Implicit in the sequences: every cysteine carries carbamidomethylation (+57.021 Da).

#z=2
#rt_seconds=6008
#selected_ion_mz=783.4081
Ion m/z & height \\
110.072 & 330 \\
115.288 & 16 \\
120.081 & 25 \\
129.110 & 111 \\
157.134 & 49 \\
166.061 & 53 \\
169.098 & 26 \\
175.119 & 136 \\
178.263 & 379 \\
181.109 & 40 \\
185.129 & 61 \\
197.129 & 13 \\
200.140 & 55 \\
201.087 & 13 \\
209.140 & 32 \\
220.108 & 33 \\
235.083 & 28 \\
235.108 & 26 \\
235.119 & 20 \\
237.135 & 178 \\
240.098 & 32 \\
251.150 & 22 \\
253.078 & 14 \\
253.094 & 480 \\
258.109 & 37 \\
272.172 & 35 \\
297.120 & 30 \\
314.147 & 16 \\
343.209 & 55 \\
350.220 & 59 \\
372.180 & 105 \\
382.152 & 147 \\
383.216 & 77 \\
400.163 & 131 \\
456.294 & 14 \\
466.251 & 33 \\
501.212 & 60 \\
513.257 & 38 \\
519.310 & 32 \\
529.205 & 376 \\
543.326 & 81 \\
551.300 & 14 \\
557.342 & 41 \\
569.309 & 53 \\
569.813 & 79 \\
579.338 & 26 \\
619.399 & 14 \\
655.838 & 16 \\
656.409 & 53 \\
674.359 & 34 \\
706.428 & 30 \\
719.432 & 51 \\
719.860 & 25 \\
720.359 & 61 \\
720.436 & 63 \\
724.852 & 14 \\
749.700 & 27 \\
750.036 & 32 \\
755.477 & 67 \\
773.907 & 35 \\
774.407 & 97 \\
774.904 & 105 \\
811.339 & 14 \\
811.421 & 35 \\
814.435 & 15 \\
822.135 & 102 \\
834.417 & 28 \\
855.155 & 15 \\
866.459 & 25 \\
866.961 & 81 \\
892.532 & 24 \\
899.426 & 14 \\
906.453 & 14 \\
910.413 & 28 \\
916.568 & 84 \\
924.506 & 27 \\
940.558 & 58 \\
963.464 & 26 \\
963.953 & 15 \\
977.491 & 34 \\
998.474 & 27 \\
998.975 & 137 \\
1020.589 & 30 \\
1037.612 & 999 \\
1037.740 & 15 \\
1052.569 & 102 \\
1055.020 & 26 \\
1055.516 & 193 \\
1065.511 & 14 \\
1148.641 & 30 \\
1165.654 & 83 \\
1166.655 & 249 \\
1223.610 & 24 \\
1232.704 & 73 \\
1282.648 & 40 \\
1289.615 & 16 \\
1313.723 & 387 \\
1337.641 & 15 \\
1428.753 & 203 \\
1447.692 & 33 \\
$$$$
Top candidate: HDFEPGQVVTIAPR
Posterior probability: 99%
Monoisotopic mass: 1564.7998 Da; Precursor error: +1.2 ppm; Protein match: Probable sugar ABC transporter, ATP-binding protein (RHE_PC00104, Q2K1F1); Location: 324-337; Precursor neutral mass: 1564.802 Da
Interpreted peaks: y1 = 175.119; y2 = 272.172; y3 = 343.209; y4 = 456.294; y5 = 557.342; y6 = 656.409; y7 = 755.477; y9 = 940.558; y10 = 1037.612; y10(2+) = 519.310; y11 = 1166.655; y12 = 1313.723; y13 = 1428.753; b2 = 253.094; b3 = 400.163; b4 = 529.205; b7 = 811.339; b8 = 910.413; b11 = 1223.610; y10-17 = 1020.589; y11-18 = 1148.641; b2-18 = 235.083; b3-18 = 382.152; a4 = 501.212; precursor-18(2+) = 774.407; internal IA-28 = 157.134; internal AP = 169.098; internal IA = 185.129; H immonium = 110.072; F immonium = 120.081; precursor-18(2+) iso1 = 774.904

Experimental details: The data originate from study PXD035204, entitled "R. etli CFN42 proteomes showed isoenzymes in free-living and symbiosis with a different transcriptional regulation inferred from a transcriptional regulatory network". Organism(s): Rhizobium etli CFN 42. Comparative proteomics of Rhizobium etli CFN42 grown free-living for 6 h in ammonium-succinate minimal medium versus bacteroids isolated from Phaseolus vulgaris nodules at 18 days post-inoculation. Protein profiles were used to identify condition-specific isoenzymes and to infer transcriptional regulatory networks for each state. Sample conditions: strain: CFN42; material: free-living cells; setting: free-living culture; time: 6 h growth; medium: minimal medium with ammonium chloride and succinate. The sample was digested using trypsin. Spectra were acquired by HCD fragmentation; the instrument was LTQ.